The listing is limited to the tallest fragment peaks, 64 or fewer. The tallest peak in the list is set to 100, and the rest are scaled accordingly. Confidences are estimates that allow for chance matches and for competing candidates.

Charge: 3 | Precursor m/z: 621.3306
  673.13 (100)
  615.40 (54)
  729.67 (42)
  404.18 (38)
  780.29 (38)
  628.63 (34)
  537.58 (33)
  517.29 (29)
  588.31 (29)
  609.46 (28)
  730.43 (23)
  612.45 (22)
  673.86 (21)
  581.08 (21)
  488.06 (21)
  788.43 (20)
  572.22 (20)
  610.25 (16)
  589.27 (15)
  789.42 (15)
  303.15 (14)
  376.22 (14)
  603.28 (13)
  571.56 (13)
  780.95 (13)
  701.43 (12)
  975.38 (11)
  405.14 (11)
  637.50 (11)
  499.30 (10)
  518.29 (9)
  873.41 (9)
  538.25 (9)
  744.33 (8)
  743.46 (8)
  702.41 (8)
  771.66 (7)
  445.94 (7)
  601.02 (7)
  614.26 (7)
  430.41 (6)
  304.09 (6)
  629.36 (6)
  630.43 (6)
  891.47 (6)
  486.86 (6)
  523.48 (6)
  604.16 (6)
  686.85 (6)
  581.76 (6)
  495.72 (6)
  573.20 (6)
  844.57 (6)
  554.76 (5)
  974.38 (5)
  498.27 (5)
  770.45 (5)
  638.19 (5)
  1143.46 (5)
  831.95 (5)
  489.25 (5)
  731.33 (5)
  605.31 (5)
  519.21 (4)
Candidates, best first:
* [TMT6plex]-SVEDAQ[Deamidated]DVSLALTQR (fairly confident, 85%)
* [TMT6plex]-SVEDAQDVSLALTQR picked at isotope +1 (doubtful, 5%)
PTMs: a TMT 6/10/11-plex tag on the N-terminus and deamidation on Q6
Formula: C75[13C]4H133N20[15N]O30
Species: Homo sapiens
Observed mass: 1860.970 Da
Stretches of unproven order: S1-D7
Annotated peaks, taking the likeliest candidate:
m/z 303.15: y2
m/z 404.18: y3
m/z 405.14: y3+i
m/z 488.06: b7^2
m/z 499.30: y4-18
m/z 517.29: y4
m/z 518.29: y4+i
m/z 537.58: b8^2
m/z 572.22: b9-18^2
m/z 588.31: y5
m/z 615.40: precursor-18^3
m/z 673.13: b11^2
m/z 701.43: y6
m/z 729.67: b12^2
m/z 770.45: y7-18
m/z 780.29: b13^2
m/z 788.43: y7
m/z 844.57: b14^2
m/z 975.38: b7
m/z 1143.46: b9-18

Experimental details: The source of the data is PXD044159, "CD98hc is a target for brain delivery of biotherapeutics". Material from Homo sapiens was analysed. For digestion, trypsin was used. Instrument: Orbitrap Fusion (fragmentation by CID). Fragment masses are of low resolution, good to about 0.5 m/z.